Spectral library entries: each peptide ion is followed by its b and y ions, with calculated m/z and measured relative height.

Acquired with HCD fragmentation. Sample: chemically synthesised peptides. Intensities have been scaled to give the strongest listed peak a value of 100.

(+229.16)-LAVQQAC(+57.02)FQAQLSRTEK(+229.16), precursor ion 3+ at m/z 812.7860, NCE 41
1667.874 : 4 <y12>
1436.806 : 5 <y10>
1289.737 : 4 <y9>
1275.672 : 5 <b9>
1161.679 : 10 <y8>
1147.613 : 6 <b8>
1090.642 : 7 <y7>
1047.552 : 5 <y16²⁺>
1000.545 : 12 <b7>
898.470 : 8 <y13²⁺>
849.499 : 6 <y5>
840.514 : 22 <b6>
834.440 : 14 <y12²⁺>
798.922 : 5 <y11²⁺>
769.477 : 27 <b5>
718.907 : 7 <y10²⁺>
645.372 : 3 <y9²⁺>
641.418 : 43 <b4>
606.366 : 26 <y3>
513.360 : 62 <b3>
505.318 : 13 <y2>
481.795 : 3 <y6²⁺>
414.291 : 100 <b2>
376.276 : 46 <y1>
343.254 : 75 <b1>

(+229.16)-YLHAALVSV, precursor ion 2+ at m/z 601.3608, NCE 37
898.535 : 2 <b6>
785.451 : 6 <b5>
714.414 : 4 <b4>
643.377 : 6 <b3>
506.318 : 12 <b2>
449.771 : 9 <b6²⁺>
393.234 : 100 <b1>
357.710 : 80 <b4²⁺>
205.118 : 6 <y2>
118.086 : 1 <y1>

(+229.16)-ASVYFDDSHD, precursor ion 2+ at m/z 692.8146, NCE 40
1114.525 : 11 <b8>
1027.493 : 52 <b7>
912.466 : 26 <b6>
797.440 : 9 <b5>
650.371 : 81 <b4>
588.190 : 5 <y5>
487.308 : 100 <b3>
473.163 : 8 <y4>
388.239 : 64 <b2>
358.136 : 27 <y3>
301.207 : 33 <b1>
271.104 : 68 <y2>